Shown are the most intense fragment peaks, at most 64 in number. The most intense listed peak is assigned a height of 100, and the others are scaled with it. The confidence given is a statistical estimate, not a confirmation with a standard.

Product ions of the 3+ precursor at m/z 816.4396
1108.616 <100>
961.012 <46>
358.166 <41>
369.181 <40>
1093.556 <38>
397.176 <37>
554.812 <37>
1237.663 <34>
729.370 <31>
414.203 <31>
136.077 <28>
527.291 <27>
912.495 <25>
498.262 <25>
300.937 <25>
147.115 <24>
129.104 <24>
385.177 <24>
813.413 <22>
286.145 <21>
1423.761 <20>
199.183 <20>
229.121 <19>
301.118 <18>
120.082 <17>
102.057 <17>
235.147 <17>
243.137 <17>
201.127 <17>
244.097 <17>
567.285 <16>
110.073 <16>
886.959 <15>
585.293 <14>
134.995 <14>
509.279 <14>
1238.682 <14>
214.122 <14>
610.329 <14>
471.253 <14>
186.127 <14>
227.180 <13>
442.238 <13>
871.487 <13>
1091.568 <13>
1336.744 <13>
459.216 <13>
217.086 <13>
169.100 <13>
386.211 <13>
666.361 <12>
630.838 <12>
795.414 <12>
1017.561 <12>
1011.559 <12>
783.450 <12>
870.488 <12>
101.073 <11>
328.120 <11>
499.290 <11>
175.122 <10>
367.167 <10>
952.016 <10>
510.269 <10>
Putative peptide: QDGLLPASELSVEPVEDAHTLVK
Estimated probability: 0.99
Theoretical neutral mass: 2446.2591 Da
Explained intensity: 64%
Cleavages seen: 12 of 22
Protein: 30S ribosomal protein S1 (rpfA, A0A1D2LUN4)
Location: 40-62
Precursor neutral mass: 2446.297 Da
Order not fixed by the main ion series: Q1-D2, P6-L10, D17-V22
Fragment ions:
mz,ion
147.115,y1+
783.450,y7+
912.495,y8+
1011.559,y9+
1108.616,y10+
554.812,y10++
1237.663,y11+
1336.744,y12+
1423.761,y13+
961.012,y18++
1017.561,y19++
244.097,b2+
301.118,b3+
414.203,b4+
527.291,b5+
129.104,y1-H2O+
610.329,y11-H2O++
952.016,y18-H2O++
397.176,b4-NH3+
509.279,b5-H2O+
510.269,b5-NH3+
1093.556,b11-H2O+
101.073,a1+
386.211,a4+
169.100,int. PA
199.183,int. LL-CO
201.127,int. LS
217.086,int. SE
227.180,int. LL
229.121,int. VE
243.137,int. EL
286.145,int. DGL
385.177,int. PASE
498.262,int. PASEL
585.293,int. PASELS
102.057,E immonium
110.073,H immonium

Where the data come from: The digesting enzyme was trypsin. Which instrument and fragmentation? Q Exactive HF-X and HCD.